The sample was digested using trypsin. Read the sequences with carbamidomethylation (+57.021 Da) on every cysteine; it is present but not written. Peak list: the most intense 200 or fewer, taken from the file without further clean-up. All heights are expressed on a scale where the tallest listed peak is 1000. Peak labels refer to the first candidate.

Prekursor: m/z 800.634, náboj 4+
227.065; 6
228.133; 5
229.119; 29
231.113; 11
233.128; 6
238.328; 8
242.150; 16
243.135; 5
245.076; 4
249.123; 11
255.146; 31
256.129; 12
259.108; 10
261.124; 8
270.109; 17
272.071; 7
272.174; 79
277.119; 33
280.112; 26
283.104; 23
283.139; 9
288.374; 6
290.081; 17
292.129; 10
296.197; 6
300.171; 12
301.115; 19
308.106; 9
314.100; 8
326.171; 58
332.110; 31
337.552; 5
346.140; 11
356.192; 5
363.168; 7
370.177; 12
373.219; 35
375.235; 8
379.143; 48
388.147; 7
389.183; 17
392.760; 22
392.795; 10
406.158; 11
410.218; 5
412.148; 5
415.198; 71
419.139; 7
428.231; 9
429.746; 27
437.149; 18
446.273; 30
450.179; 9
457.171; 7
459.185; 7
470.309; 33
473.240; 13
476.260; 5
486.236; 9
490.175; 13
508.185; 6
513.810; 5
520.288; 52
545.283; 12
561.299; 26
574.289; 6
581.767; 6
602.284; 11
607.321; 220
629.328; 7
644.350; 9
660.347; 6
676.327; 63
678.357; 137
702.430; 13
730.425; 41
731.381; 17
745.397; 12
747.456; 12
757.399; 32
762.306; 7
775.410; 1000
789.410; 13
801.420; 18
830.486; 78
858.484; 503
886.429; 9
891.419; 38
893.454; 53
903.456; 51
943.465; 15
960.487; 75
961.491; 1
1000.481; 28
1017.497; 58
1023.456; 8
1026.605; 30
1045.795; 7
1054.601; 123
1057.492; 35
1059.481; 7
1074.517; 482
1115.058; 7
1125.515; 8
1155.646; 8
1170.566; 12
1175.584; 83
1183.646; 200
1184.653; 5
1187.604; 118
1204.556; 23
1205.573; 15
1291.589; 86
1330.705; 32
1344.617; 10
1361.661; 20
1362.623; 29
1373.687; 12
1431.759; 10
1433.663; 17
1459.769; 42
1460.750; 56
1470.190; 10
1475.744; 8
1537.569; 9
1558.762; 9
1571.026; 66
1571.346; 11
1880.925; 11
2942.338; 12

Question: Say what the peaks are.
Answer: 227.065: int ED-H2O; 229.119: int VE; 231.113: int FT-H2O; 233.128: int PY-CO; 245.076: int ED; 249.123: int FT; 255.146: y2-NH3; 256.129: int PAS; 259.108: int EF-H2O; 261.124: int PY; 272.071: int EC-H2O; 272.174: y2; 277.119: int EF; 280.112: int CF-CO; 283.139: int GQP; 290.081: int EC; 292.129: int YQ; 296.197: b3-H2O; 301.115: int DGQ; 308.106: int CF; 314.100: int SED-H2O; 326.171: int PVE; 332.110: int SED; 356.192: y3-NH3; 373.219: y3; 379.143: int CFA; 388.147: int EFE-H2O; 389.183: int PYQ; 406.158: int EFE; 419.139: int FEC-H2O; 429.746: b7++; 437.149: int FEC; 450.179: int CFAA; 470.309: b4; 473.240: int PVEF; 486.236: int PYQP; 508.185: int ECFA; 520.288: y4; 545.283: int RPYQ; 602.284: int PVEFE; 607.321: y5; 660.347: y6-H2O; 678.357: y6; 702.430: a6; 730.425: b6; 757.399: y7-H2O; 775.410: y7; 830.486: a7; 858.484: b7; 943.465: y9-NH3; 960.487: y9; 961.491: y9 13C; 1026.605: a9; 1054.601: b9; 1155.646: a10; 1183.646: b10; 1184.653: b10 13C; 1204.556: y11; 1291.589: y12; 1330.705: b11; 1344.617: y13-H2O; 1362.623: y13; 1431.759: a12; 1433.663: y14; 1459.769: b12

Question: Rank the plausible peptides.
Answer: LTVRPYQPVEFECFAASEDGQPASFTPR (confidence 99%)

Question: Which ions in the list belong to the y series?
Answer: y2, y3, y4, y5, y6, y7, y9, y11, y12, y13 and y14.

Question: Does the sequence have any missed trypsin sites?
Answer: No missed sites.